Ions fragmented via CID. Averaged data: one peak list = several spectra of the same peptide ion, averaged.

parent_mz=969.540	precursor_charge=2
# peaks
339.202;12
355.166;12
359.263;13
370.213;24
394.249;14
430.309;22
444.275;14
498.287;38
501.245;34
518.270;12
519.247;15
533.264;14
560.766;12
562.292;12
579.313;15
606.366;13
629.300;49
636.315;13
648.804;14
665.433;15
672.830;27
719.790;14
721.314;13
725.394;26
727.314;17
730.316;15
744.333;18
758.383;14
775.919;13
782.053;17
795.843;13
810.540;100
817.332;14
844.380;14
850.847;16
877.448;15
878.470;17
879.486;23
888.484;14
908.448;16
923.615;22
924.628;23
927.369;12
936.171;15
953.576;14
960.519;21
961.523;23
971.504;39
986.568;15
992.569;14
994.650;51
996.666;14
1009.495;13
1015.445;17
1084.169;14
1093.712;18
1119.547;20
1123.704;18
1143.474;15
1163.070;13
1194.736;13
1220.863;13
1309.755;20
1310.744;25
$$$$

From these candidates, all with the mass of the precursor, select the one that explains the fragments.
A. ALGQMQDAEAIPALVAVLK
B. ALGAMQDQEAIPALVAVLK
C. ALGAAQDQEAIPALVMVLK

The answer is A. Matched b and y ion counts: 14 for A, 8 for B and 2 for C.

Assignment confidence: 99%
Peak identities:
359.263  y3
430.309  y4
810.540  y8
923.615  y9
994.650  y10
1123.704  y11
1194.736  y12
1309.755  y13
877.448  y17 2+
370.213  b4
501.245  b5
629.300  b6
744.333  b7
1015.445  b10
775.919  y15-H2O 2+
727.314  b7-NH3
927.369  b9-NH3
960.519  precursor-H2O 2+
924.628  y9 isotope
1310.744  y13 isotope